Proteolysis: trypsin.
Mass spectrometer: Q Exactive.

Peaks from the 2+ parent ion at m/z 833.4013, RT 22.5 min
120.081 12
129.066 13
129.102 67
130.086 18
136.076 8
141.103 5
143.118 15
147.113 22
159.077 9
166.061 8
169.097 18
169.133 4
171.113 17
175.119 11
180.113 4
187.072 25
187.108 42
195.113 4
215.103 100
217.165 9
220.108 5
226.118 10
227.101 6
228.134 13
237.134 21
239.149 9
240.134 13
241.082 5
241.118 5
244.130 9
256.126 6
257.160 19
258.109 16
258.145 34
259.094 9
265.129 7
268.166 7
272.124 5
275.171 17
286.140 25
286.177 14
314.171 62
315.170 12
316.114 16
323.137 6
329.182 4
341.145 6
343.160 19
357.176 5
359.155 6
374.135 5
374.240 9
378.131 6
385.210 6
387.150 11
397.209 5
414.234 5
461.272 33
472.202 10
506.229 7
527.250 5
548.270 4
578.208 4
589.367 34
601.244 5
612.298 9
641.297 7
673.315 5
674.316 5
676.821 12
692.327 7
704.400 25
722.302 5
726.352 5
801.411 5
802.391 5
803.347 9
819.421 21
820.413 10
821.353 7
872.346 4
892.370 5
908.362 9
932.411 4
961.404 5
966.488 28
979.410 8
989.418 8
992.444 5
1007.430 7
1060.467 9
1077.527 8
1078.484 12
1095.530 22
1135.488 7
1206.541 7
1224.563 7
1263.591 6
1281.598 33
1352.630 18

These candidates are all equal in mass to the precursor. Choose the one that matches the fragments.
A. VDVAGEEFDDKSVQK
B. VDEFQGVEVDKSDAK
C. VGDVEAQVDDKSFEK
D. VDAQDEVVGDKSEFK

VDVAGEEFDDKSVQK, option A. Matching the b and y ions to the spectrum gives 19 for A, 3 for B, 4 for C and 4 for D.

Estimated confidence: 99%
Labelled peaks: 215.103 b2, 129.102 y1-H2O, 314.171 b3, 187.108 a2, 589.367 y5, 258.145 y2-NH3, 461.272 y4, 1281.598 y11, 966.488 y8, 187.072 int GE, 286.140 int DVA, 704.400 y6, 1095.530 y9, 147.113 y1, 819.421 y7, 257.160 y2-H2O, 343.160 int DVAG, 1352.630 y12, 130.086 y1-NH3, 275.171 y2, 171.113 int VA, 258.109 int AGE, 316.114 int GEE, 143.118 int VA-CO, 286.177 a3, 129.066 int AG, 228.134 int VQ, 676.821 y12 2+, 120.081 imm F, 387.150 int AGEE, 244.130 int DK, 374.240 y3, 259.094 int EE, 159.077 int GE-CO, 1077.527 y9-H2O, 1224.563 y10, 641.297 y11 2+, 1263.591 y11-H2O, 385.210 b4, 378.131 int FDD, 359.155 int DDK, 802.391 y7-NH3, 801.411 y7-H2O, 726.352 y13 2+, 241.082 int EE-H2O, 357.176 int VAGE, 548.270 y9 2+